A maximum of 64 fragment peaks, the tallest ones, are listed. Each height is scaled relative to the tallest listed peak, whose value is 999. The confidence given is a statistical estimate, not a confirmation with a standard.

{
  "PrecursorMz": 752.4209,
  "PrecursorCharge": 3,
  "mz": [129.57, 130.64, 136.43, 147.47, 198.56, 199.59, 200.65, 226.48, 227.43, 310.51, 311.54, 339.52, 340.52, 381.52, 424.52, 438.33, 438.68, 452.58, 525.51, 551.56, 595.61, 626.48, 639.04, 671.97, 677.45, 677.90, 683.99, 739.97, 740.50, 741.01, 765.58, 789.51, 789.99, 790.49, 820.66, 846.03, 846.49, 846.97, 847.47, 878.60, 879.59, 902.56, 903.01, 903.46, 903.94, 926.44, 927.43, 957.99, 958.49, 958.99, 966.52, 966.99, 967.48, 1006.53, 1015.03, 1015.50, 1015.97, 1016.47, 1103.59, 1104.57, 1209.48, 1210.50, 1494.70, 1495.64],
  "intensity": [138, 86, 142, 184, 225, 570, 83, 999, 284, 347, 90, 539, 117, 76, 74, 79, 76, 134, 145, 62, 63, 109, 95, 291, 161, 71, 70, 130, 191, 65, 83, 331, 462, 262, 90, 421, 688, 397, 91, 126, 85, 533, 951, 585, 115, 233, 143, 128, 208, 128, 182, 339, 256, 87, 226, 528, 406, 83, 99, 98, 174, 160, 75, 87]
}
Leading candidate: LIPQLIVIRPADGNETSGAYK, confident, 99%
Monoisotopic mass: 2254.2321 Da | Bond coverage: 13 of 20 | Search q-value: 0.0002 | Protein: Transketolase (Tery_0450, Q119B5) | Taxon: Trichodesmium erythraeum | Measured neutral mass: 2254.241 Da
Assignments:
- immonium Y, 136.43
- y1, 147.47
- a2, 199.59
- y2, 310.51
- y3, 381.52
- a4, 424.52
- y4, 438.33
- b4, 452.58
- y5, 525.51
- y6, 626.48
- y19(3+), 677.45
- y14(2+), 739.97
- y15(2+), 789.51
- y16(2+), 846.03
- y17(2+), 902.56
- y9, 926.44
- y9 isotope, 927.43
- y18-H2O(2+), 957.99
- y18(2+), 966.99
- y19(2+), 1015.50

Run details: The material is from Trichodesmium erythraeum IMS101. Sample details: strain: IMS101. Digestion was done with trypsin. Acquisition instrument: Orbitrap Fusion. Fragment m/z values are accurate only to about 0.5.